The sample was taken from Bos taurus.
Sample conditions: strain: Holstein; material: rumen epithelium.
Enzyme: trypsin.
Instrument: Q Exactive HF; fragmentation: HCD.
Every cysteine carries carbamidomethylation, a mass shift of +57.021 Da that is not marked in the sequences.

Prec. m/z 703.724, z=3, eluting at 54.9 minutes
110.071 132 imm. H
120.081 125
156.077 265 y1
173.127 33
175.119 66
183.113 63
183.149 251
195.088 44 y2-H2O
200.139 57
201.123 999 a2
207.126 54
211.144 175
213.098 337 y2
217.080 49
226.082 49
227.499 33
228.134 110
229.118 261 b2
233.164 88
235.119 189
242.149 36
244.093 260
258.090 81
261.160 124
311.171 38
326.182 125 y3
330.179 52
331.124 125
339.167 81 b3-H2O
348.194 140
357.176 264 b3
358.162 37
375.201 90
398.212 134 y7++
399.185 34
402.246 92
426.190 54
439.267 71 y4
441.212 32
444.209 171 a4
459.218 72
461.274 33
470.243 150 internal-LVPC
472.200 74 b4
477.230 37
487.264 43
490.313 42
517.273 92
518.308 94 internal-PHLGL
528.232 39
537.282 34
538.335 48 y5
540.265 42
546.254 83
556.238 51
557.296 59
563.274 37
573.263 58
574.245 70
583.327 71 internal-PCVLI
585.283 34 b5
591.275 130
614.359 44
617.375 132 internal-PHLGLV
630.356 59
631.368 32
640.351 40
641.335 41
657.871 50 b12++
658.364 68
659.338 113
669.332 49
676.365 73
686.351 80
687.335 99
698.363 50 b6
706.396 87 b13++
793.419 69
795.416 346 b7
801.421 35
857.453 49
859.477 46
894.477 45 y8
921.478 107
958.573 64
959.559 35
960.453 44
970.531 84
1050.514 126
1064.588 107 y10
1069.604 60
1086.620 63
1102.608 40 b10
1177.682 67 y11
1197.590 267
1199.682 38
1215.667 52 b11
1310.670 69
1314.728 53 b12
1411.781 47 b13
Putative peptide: DLQDLLPHLGLVPCVLIGH, probability 99%
Modified residues: only the fixed ones
Molecular formula: C96H157N25O26S
Monoisotopic mass: 2108.1452 Da
Explained intensity: 45%
Protein: sn-1-specific diacylglycerol lipase ABHD11 (ABHD11, Q3SZ73)
Position in protein: 110-128
Organism: Bos taurus
Precursor neutral mass: 2108.150 Da
Specificity: one end was not made by the enzyme